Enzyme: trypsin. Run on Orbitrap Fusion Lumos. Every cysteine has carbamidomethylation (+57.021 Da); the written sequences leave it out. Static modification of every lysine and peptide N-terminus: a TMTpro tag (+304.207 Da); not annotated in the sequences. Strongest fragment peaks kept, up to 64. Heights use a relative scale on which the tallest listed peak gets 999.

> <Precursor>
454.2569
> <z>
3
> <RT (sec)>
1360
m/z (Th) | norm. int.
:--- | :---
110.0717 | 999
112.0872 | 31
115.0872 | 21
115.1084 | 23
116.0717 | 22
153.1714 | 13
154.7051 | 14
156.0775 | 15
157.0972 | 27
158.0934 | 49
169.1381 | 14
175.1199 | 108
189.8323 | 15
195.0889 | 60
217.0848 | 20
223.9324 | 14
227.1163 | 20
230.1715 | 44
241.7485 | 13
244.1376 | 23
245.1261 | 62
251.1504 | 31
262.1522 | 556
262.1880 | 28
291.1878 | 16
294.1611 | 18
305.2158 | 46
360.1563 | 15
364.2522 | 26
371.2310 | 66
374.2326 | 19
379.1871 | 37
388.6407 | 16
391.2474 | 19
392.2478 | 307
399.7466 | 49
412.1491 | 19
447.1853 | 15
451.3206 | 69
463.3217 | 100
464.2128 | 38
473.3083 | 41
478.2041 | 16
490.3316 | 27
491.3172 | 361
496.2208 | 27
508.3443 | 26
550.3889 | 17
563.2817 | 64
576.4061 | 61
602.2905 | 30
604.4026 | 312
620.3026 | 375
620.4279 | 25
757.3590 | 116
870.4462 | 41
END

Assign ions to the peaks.
imm. H at 110.0717 | imm. R-NH3 at 112.0872 | int GV at 157.0972 | y1-NH3 at 158.0934 | y1 at 175.1199 | int HG at 195.0889 | y2-NH3 at 245.1261 | int LH at 251.1504 | y2 at 262.1522 | whole tag at 305.2158 | y3-NH3 at 360.1563 | a1 at 364.2522 | b4++ at 371.2310 | y7++ at 379.1871 | b1 at 392.2478 | b5++ at 399.7466 | y4-NH3 at 447.1853 | a2 at 463.3217 | y4 at 464.2128 | b2-H2O at 473.3083 | b2 at 491.3172 | y5 at 563.2817 | a3 at 576.4061 | y6-H2O at 602.2905 | b3 at 604.4026 | y6 at 620.3026 | y7 at 757.3590 | y8 at 870.4462

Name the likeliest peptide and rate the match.
SVLHGVSDSR
ID confidence: 0.99
Could also be: none in contention

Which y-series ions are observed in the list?
y1, y2, y4, y5, y6, y7 and y8.

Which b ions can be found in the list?
b1, b2, b3, b4 and b5.

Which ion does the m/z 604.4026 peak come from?
The ion observed at m/z 604.4026 is b3. It represents the first 3 residues (SVL), charge 1+.

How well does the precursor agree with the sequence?
Calculated m/z 454.2550 implies an error of +4.2 ppm.